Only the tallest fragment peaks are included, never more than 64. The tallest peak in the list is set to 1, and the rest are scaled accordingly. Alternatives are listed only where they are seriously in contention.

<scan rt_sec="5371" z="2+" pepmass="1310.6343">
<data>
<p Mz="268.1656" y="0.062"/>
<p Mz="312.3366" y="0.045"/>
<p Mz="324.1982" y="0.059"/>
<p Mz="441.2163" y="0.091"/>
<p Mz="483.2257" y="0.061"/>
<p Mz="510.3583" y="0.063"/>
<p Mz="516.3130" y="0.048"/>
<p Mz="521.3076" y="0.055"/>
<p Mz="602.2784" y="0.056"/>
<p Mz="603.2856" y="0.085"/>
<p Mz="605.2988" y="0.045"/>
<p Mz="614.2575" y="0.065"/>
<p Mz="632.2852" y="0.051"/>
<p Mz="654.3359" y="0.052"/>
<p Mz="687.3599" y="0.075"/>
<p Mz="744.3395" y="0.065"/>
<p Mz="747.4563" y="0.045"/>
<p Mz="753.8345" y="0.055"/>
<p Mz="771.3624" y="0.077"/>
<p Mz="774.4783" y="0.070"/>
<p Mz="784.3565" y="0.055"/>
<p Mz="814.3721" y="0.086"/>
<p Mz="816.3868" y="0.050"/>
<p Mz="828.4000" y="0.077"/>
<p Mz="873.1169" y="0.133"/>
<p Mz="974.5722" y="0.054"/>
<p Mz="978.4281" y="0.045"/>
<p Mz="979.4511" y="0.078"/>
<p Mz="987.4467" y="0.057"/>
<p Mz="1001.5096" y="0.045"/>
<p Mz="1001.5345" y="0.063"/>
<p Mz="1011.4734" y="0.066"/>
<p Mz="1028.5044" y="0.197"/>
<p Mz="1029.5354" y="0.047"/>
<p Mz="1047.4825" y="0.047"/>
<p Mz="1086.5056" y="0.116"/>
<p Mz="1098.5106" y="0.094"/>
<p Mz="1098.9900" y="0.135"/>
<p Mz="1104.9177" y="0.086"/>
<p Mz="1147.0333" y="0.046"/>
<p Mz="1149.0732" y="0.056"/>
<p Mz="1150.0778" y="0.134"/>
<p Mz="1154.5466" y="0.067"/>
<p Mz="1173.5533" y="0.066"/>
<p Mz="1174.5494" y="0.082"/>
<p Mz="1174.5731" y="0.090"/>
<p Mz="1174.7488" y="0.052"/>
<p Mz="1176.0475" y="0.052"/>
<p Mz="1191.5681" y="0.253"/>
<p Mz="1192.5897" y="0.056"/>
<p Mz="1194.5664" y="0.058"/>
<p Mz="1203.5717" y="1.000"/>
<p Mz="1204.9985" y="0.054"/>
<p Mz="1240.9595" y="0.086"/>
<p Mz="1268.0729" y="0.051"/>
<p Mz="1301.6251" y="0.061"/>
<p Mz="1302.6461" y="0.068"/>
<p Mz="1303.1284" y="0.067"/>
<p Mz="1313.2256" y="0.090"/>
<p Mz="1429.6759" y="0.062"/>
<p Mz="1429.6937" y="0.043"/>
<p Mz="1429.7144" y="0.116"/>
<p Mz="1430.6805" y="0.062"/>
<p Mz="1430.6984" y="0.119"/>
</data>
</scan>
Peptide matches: {"TIPLGGDC[+71.0371]TVYPVFVNEAAYYEK": 0.90}
PTMs: propionamide on C8; Elemental formula: C121H178N26O37S; Mass error: -1.0 ppm; Explained intensity: 42%; From protein: Aspartoacylase (ASPA, P45381); Protein's organism: Homo sapiens; Precursor neutral mass: 2619.254 Da; Order taken from the database: T1-I2, P3-L4, G5-D7, T9-V10, P12-F14, N16-A19, Y20-K23
Fragment matches: 268.1656 int PLG, 521.3076 b(6)-H2O, 602.2784 y(4), 614.2575 int PLGGDC[+71.0371], 654.3359 b(7), 828.4000 b(8), 987.4467 y(8), 1028.5044 b(10), 1086.5056 y(9), 1098.5106 y(19)^2+, 1173.5533 b(11)-H2O, 1174.5494 b(11)-H2O iso1, 1191.5681 b(11), 1194.5664 y(21)-H2O^2+, 1203.5717 y(21)^2+, 1301.6251 precursor-H2O^2+, 1429.6937 y(12)

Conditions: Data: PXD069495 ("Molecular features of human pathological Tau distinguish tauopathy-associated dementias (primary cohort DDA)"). The biological material was derived from Homo sapiens. Digestion: trypsin. Spectra from timsTOF Pro.